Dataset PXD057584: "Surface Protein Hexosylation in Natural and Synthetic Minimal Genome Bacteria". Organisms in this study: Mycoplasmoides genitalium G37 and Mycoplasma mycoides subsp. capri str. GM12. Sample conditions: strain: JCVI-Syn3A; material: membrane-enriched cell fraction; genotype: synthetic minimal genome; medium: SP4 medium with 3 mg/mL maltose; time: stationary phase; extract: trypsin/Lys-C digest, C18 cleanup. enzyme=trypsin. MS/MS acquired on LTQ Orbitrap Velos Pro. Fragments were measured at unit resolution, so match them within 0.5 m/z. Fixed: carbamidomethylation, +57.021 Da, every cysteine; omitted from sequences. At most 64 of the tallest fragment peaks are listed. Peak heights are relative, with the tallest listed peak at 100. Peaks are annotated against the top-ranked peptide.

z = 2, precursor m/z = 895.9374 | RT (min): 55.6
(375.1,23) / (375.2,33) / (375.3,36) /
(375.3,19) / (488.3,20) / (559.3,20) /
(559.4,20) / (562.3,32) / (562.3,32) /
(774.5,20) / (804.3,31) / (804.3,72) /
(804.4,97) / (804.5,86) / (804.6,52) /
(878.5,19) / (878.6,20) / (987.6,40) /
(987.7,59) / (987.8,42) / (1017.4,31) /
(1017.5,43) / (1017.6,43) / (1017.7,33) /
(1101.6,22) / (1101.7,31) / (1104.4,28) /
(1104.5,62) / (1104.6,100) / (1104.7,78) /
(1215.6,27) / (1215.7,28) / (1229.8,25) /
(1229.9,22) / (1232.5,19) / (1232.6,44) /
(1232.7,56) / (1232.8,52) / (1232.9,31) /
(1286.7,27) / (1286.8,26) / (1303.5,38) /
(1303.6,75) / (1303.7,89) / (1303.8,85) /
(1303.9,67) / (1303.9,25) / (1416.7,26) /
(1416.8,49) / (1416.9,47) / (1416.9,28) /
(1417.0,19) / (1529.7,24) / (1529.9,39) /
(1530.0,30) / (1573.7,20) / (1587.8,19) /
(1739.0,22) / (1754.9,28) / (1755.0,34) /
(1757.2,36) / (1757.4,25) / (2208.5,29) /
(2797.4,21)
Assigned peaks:
| m/z | ion |
|---|---|
| 562.3 | y5 |
| 804.4 | y7 |
| 1017.5 | y9 |
| 1104.6 | y10 |
| 1232.7 | y11 |
| 1303.7 | y12 |
| 1416.8 | y13 |
| 1529.9 | y14 |
| 375.3 | b3 |
| 488.3 | b4 |
| 559.4 | b5 |
| 774.5 | b7 |
| 987.7 | b9 |
| 1101.7 | b10 |
| 1229.8 | b11 |
| 1587.8 | b14 |
| 1215.7 | y11-17 |
| 1286.7 | y12-17 |
What it could be:
- NFIIAQSNVNQDENGK, high
Formula: C75H119N23O28
Monoisotopic mass: 1789.8595 Da
Precursor error: +0.4 ppm
Protein match: DNA-directed RNA polymerase subunit beta (rpoB, Q6MRX6)
Residues: 651-666
Order not fixed by the main ion series: N1-F2, N8-V9, D12-N14, G15-K16